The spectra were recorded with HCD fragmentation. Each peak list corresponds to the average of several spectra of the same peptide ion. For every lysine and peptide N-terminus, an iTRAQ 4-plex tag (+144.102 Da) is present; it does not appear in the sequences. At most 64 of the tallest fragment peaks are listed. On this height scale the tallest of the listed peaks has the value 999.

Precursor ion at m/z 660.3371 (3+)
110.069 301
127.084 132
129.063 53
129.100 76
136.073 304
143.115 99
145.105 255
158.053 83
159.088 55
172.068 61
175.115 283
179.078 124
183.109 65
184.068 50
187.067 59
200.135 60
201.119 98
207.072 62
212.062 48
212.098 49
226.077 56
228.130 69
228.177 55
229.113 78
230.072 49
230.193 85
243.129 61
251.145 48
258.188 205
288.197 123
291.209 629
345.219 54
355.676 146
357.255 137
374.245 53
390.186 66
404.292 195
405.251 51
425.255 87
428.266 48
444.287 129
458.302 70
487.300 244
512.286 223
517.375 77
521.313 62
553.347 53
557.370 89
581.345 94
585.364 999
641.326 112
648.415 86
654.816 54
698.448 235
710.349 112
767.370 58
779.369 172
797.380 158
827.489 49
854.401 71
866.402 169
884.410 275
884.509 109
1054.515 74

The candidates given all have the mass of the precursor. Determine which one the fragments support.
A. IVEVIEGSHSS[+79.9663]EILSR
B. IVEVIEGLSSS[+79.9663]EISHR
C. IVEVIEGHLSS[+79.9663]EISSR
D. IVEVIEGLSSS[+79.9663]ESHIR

Select D (IVEVIEGLSSS[+79.9663]ESHIR).

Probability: 0.90
Other candidates: IVEVIEGLSS[+79.9663]SESHIR (confidence 0.05)
Annotation for the leading candidate: 110.069 (immonium H), 145.105 (cleaved tag), 175.115 (y1), 183.109 (int. LS-18), 187.067 (int. EG), 201.119 (int. LS), 229.113 (int. VE), 230.193 (a1), 243.129 (int. IE), 251.145 (int. HI), 258.188 (b1), 288.197 (y2), 355.676 (y6-98^2+), 357.255 (b2), 425.255 (y3), 458.302 (a3), 512.286 (y4), 557.370 (a4), 585.364 (b4), 641.326 (y5), 698.448 (b5), 710.349 (y6-98), 797.380 (y7-98), 827.489 (b6), 884.410 (y8-98), 884.509 (b7), 1054.515 (y10-98)